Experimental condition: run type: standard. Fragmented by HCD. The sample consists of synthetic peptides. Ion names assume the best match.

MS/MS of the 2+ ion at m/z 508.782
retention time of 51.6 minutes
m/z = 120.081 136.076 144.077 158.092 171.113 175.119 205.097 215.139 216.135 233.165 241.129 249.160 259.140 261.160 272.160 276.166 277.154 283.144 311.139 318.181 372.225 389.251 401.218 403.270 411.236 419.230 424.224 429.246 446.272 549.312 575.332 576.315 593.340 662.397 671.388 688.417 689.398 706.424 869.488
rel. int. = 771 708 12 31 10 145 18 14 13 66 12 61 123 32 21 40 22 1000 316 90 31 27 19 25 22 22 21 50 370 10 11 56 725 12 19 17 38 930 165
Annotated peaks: 175.119 [y1 +R]; 276.166 [y2 +T]; 389.251 [y3 +L]; 446.272 [y4 +G]; 593.340 [y5 +F]; 706.424 [y6 +L]; 869.488 [y7 +Y]; 311.139 [b2 +FY]; 424.224 [b3 +L]; 158.092 [y1-NH3]; 259.140 [y2-NH3]; 372.225 [y3-NH3]; 429.246 [y4-NH3]; 575.332 [y5-H2O]; 576.315 [y5-NH3]; 688.417 [y6-H2O]; 689.398 [y6-NH3]; 283.144 [a2]; 171.113 [internal GL]; 205.097 [internal FG]; 215.139 [internal LT]; 233.165 [internal LF-CO]; 249.160 [internal YL-CO]; 261.160 [internal LF]; 272.160 [internal GLT]; 277.154 [internal YL]; 318.181 [internal LFG]; 419.230 [internal FGLT]; 120.081 [imm(F)]; 136.076 [imm(Y)]
Proposed peptide: FYLFGLTR (high)
Explained intensity: 98% | Precursor neutral mass: 1015.549 Da